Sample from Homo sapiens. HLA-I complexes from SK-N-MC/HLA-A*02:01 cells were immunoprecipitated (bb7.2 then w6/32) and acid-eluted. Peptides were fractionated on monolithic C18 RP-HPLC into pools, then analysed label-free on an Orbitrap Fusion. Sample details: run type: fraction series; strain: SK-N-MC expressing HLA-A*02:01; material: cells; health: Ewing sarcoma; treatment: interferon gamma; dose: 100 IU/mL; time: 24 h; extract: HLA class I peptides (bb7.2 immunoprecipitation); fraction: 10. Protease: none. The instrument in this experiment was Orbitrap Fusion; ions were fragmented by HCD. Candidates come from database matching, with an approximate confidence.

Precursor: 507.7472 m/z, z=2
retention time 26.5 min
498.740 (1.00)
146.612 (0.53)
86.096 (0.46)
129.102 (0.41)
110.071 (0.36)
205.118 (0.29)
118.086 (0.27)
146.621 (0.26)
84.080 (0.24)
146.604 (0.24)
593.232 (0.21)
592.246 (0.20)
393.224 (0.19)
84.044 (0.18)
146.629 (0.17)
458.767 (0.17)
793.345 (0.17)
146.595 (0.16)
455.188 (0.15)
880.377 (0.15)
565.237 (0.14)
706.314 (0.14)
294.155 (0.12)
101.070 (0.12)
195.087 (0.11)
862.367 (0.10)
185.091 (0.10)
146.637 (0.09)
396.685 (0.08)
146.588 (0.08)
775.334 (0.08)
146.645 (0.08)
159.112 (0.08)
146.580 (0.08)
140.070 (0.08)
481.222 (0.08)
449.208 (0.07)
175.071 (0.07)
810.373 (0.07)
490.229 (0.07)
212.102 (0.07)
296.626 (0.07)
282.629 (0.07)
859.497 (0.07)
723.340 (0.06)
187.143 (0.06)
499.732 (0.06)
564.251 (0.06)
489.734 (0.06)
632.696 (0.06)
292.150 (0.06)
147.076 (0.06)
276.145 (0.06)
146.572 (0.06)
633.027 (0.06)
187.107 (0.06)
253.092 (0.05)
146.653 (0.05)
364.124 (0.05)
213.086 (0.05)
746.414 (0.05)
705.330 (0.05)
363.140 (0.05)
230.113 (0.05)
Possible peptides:
* QTQDHISSV | 99%
Modifications: none | Calculated mass: 1013.4778 Da | Matched intensity: 50% | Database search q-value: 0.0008 | Residues whose order the peaks leave open: Q1-T2, Q3-I6
Marked peaks: 84.044 [Q-17 immonium]; 86.096 [L/I immonium]; 101.070 [a1]; 110.071 [H immonium]; 118.086 [y1]; 147.076 [internal SS-28]; 175.071 [internal SS]; 187.107 [y2-18]; 205.118 [y2]; 212.102 [b2-18]; 213.086 [b2-17]; 230.113 [b2]; 253.092 [internal DH]; 292.150 [y3]; 296.626 [b5-18^2]; 396.685 [b7-18^2]; 449.208 [b8^2]; 455.188 [b4-18]; 498.740 [precursor-18^2]; 592.246 [b5-18]; 593.232 [b5-17]; 705.330 [b6-18]; 706.314 [b6-17]; 723.340 [b6]; 793.345 [b7-17]; 810.373 [b7]; 880.377 [b8-17]